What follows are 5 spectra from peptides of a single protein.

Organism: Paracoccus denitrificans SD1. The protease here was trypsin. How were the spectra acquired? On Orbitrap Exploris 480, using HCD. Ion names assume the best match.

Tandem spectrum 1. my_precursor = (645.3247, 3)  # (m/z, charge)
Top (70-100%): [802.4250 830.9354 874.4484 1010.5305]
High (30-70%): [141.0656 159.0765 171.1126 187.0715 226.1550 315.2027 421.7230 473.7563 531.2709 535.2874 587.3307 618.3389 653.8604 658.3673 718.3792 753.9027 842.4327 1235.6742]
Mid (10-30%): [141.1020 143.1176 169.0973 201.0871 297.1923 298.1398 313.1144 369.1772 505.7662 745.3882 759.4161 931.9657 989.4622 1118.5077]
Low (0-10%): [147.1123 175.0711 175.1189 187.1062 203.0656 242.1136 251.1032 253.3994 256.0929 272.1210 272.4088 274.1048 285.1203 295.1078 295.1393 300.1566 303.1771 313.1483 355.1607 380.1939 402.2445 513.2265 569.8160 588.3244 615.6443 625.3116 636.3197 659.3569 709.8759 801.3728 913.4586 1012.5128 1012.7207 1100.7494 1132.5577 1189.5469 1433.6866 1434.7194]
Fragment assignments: 141.10 (int. PA-CO) | 147.11 (y1) | 159.08 (a2) | 169.10 (int. PA) | 175.07 (int. DS-CO) | 187.07 (b2) | 201.09 (int. AE) | 203.07 (int. DS) | 226.16 (int. PK) | 242.11 (int. SGP) | 256.09 (b3-H2O) | 274.10 (b3) | 295.14 (int. PSQ-H2O) | 297.19 (y3-H2O) | 298.14 (int. PAE) | 313.11 (b4-H2O) | 313.15 (int. PSQ) | 315.20 (y3) | 355.16 (int. GPAE) | 369.18 (int. PAEA) | 421.72 (y8++) | 505.77 (y10++) | 569.82 (y11++) | 618.34 (y12++) | 653.86 (y13++) | 709.88 (y14-NH3++) | 718.38 (y14++) | 745.39 (y7) | 753.90 (y15++) | 801.37 (b17-H2O++) | 802.43 (y16++) | 830.94 (y17++) | 842.43 (y8) | 874.45 (y18++) | 913.46 (y9) | 931.97 (y19++) | 1010.53 (y10) | 1235.67 (y12)
Suggested sequence: ADSGPAEAPKPAPSQSQPAK (confident)

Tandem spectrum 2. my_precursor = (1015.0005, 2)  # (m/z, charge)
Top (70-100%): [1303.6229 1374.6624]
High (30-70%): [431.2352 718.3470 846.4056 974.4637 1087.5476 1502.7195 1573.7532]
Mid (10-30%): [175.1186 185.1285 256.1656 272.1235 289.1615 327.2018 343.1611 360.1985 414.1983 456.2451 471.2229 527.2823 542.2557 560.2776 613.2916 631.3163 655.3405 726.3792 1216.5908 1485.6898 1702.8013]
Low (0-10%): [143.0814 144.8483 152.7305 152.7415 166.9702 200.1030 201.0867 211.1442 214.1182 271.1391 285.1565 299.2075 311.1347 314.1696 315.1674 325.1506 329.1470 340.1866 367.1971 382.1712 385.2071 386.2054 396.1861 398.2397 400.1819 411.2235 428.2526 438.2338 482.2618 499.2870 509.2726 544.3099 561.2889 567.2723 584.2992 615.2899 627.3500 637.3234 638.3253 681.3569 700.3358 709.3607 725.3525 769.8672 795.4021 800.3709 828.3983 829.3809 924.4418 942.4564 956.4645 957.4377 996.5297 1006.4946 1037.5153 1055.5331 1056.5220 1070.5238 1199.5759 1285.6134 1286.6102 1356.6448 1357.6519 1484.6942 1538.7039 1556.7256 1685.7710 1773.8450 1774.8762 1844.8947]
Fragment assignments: 143.08 (int. AA) | 175.12 (y1) | 185.13 (b2) | 200.10 (int. AQ) | 201.09 (int. AE) | 214.12 (int. AAA) | 256.17 (b3) | 271.14 (int. AQA) | 272.12 (int. AAE) | 289.16 (y2) | 299.21 (a4) | 311.13 (int. EAQ-H2O) | 327.20 (b4) | 329.15 (int. EAQ) | 343.16 (int. AAAE) | 360.20 (y3) | 400.18 (int. AEAQ) | 428.25 (a5) | 431.24 (y4) | 438.23 (b5-H2O) | 456.25 (b5) | 499.29 (a6) | 509.27 (b6-H2O) | 527.28 (b6) | 560.28 (y5) | 627.35 (a7) | 631.32 (y6) | 637.32 (b7-H2O) | 655.34 (b7) | 700.34 (y7-H2O) | 718.35 (y7) | 726.38 (b8) | 795.40 (b9-H2O) | 828.40 (y8-H2O) | 829.38 (y8-NH3) | 846.41 (y8) | 924.44 (b10-H2O) | 942.46 (b10) | 957.44 (y9-NH3) | 974.46 (y9) | 1006.49 (prec-NH3++) | 1055.53 (b11) | 1070.52 (y10-NH3) | 1087.55 (y10) | 1216.59 (y11) | 1285.61 (y12-H2O) | 1286.61 (y12-H2O isotope) | 1303.62 (y12) | 1356.64 (y13-H2O) | 1374.66 (y13) | 1485.69 (y14-NH3) | 1502.72 (y14) | 1556.73 (y15-NH3) | 1573.75 (y15) | 1685.77 (y16-NH3) | 1702.80 (y16) | 1773.85 (y17)
Suggested sequence: IAAAEAQASELQQSAEAANR (confident)

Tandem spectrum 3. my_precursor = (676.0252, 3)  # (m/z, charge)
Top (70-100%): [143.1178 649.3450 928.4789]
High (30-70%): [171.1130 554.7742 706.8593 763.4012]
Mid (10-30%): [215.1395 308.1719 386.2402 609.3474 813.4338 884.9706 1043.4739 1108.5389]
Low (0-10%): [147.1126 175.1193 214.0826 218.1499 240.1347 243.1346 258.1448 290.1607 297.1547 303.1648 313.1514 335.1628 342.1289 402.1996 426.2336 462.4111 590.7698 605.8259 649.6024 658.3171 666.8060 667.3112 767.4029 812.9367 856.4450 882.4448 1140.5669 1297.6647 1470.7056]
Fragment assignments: 143.12 (a2) | 147.11 (y1) | 171.11 (b2) | 218.15 (y2) | 240.13 (b3-H2O) | 258.14 (b3) | 297.15 (b4-H2O) | 386.24 (y4) | 402.20 (b5) | 605.83 (y13++) | 649.35 (y14++) | 706.86 (y15++) | 763.40 (y16++) | 812.94 (y17++) | 856.45 (y18++) | 884.97 (y19++) | 928.48 (y20++)
Suggested sequence: AVSGSVIDSRPVSAGEGAPAAK (confident)

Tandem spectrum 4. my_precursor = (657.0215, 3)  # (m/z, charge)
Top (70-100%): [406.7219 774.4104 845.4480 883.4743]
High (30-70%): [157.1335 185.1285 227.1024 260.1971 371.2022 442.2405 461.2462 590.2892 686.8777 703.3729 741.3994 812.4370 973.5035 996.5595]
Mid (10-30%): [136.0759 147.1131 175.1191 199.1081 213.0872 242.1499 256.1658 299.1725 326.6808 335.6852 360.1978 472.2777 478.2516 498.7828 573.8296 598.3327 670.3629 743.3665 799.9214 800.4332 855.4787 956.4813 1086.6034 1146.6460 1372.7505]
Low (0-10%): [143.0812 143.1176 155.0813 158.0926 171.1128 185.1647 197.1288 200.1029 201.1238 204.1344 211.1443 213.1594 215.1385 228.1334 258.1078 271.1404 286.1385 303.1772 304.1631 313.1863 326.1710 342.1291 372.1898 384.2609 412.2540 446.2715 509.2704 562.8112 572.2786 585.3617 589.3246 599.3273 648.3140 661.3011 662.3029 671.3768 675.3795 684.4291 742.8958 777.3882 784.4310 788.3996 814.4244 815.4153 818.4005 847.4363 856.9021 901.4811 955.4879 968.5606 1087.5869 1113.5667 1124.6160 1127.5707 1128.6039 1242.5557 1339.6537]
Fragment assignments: 143.08 (int. AA) | 157.13 (int. AL-CO) | 158.09 (y1-NH3) | 175.12 (y1) | 185.13 (int. AL) | 200.10 (int. AQ) | 242.15 (int. LQ) | 256.17 (int. AAL) | 271.14 (int. AQA) | 303.18 (y3) | 313.19 (int. ALQ) | 326.68 (b7-H2O++) | 335.69 (b7++) | 360.20 (y4) | 371.20 (b8++) | 372.19 (int. QAAT) | 406.72 (b9++) | 442.24 (b10++) | 461.25 (y5) | 478.25 (y10-H2O++) | 498.78 (b11++) | 562.81 (b12++) | 572.28 (y6-H2O) | 589.32 (b13-H2O++) | 590.29 (y6) | 598.33 (b13++) | 599.33 (b6) | 670.36 (b7) | 703.37 (y7) | 741.40 (b8) | 774.41 (y8) | 812.44 (b9) | 845.45 (y9) | 855.48 (a10) | 883.47 (b10) | 955.49 (y10-H2O) | 956.48 (y10-NH3) | 968.56 (a11) | 973.50 (y10) | 996.56 (b11) | 1124.62 (b12)
Suggested sequence: RAQAATAAAALQAAIETGGAR (confident)

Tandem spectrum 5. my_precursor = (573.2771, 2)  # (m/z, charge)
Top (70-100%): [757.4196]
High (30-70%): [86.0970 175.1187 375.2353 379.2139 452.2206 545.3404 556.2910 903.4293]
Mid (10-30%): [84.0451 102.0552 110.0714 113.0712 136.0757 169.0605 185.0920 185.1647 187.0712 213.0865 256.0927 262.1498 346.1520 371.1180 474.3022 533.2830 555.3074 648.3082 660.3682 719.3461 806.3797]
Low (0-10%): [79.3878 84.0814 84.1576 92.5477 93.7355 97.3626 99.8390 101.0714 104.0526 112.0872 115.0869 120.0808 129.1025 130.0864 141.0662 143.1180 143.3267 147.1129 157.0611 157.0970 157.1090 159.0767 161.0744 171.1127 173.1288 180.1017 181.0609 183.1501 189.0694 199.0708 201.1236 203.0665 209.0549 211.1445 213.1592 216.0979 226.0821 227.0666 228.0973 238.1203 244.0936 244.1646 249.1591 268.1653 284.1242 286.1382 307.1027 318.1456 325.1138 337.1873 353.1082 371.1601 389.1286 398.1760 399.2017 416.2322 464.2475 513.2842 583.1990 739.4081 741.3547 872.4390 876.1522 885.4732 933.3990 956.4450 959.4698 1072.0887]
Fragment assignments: 84.05 (imm E-H2O) | 86.10 (imm L/I) | 102.06 (a1) | 112.09 (imm R-NH3) | 143.12 (int. AV-CO) | 157.11 (y1-H2O) | 159.08 (a2) | 169.06 (b2-H2O) | 171.11 (int. AV) | 173.13 (int. LS-CO) | 175.12 (y1) | 185.09 (int. DP-CO) | 185.16 (int. VL-CO) | 187.07 (b2) | 201.12 (int. LS) | 203.07 (int. SD) | 213.09 (int. DP) | 213.16 (int. VL) | 256.09 (b3-H2O) | 262.15 (y2) | 284.12 (int. PDA) | 286.14 (int. DAV) | 371.12 (b4-H2O) | 375.24 (y3) | 379.21 (y7++) | 389.13 (b4) | 474.30 (y4) | 545.34 (y5) | 583.20 (b6-H2O) | 660.37 (y6) | 739.41 (y7-H2O) | 757.42 (y7) | 872.44 (y8) | 959.47 (y9)
Suggested sequence: EGSDPDAVLSR (confident)

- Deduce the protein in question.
  Phage tail protein (Pden_1996, A1B3J4).

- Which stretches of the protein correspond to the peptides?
  AVSGSVIDSRPVSAGEGAPAAK (48-69), ADSGPAEAPKPAPSQSQPAK (125-144), IAAAEAQASELQQSAEAANR (346-365), RAQAATAAAALQAAIETGGAR (366-386), EGSDPDAVLSR (460-470).

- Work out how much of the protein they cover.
  94/523 residues (18%).